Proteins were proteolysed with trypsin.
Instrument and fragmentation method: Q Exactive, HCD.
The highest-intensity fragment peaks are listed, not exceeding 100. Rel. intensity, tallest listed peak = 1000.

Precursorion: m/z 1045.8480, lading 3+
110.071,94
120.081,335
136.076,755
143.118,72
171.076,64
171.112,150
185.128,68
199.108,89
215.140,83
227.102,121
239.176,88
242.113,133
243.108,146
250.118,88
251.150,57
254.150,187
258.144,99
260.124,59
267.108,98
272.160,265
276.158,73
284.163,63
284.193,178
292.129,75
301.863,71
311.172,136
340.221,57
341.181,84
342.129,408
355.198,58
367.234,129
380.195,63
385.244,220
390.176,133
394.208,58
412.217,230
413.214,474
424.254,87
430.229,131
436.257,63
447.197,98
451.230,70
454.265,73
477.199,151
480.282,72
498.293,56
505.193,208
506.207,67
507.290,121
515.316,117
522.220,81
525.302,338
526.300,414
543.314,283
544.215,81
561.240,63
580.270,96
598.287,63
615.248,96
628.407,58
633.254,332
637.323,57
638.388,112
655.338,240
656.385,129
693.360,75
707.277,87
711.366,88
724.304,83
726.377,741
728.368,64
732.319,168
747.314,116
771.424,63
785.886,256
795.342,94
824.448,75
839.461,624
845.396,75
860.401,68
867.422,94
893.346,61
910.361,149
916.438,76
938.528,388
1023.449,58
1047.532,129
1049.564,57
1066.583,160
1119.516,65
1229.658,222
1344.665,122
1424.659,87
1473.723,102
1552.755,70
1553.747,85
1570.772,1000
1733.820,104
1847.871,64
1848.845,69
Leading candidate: LGLTSAIDAGGGFQNYPEDYQVIAELHEK, confident
Formula: C140H211N35O47
Error: +0.8 ppm
Bonds covered: 20 of 28
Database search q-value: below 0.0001
Matched peaks:
| m/z | ion |
|---|---|
| 276.158 | y2 |
| 413.214 | y3 |
| 526.300 | y4 |
| 655.338 | y5 |
| 726.377 | y6 |
| 839.461 | y7 |
| 938.528 | y8 |
| 1066.583 | y9 |
| 1229.658 | y10 |
| 1344.665 | y11 |
| 1473.723 | y12 |
| 1570.772 | y13 |
| 785.886 | y13²⁺ |
| 1733.820 | y14 |
| 867.422 | y14²⁺ |
| 1847.871 | y15 |
| 171.112 | b2 |
| 284.193 | b3 |
| 385.244 | b4 |
| 543.314 | b6 |
| 656.385 | b7 |
| 771.424 | b8 |
| 258.144 | y2-H2O |
| 637.323 | y5-H2O |
| 1049.564 | y9-NH3 |
| 728.368 | y12-H2O²⁺ |
| 1552.755 | y13-H2O |
| 1553.747 | y13-NH3 |
| 367.234 | b4-H2O |
| 454.265 | b5-H2O |
| 525.302 | b6-H2O |
| 638.388 | b7-H2O |
| 824.448 | b9-H2O |
| 143.118 | a2 |
| 515.316 | a6 |
| 185.128 | internal AI |
| 199.108 | internal PE-CO |
| 215.140 | internal LT |
| 227.102 | internal PE |
| 242.113 | internal TSA-H2O |
| 243.108 | internal QN |
| 251.150 | internal LH |
| 254.150 | internal GLT-H2O |
| 260.124 | internal TSA |
| 267.108 | internal HE |
| 272.160 | internal GLT |
| 292.129 | internal YQ |
| 342.129 | internal PED |
| 380.195 | internal ELH |
| 390.176 | internal FQN |
| 447.197 | internal GFQN |
| 451.230 | internal AELH |
| 505.193 | internal YPED |
| 633.254 | internal PEDYQ |
| 732.319 | internal PEDYQV |
| 110.071 | imm H |
| 120.081 | imm F |
| 136.076 | imm Y |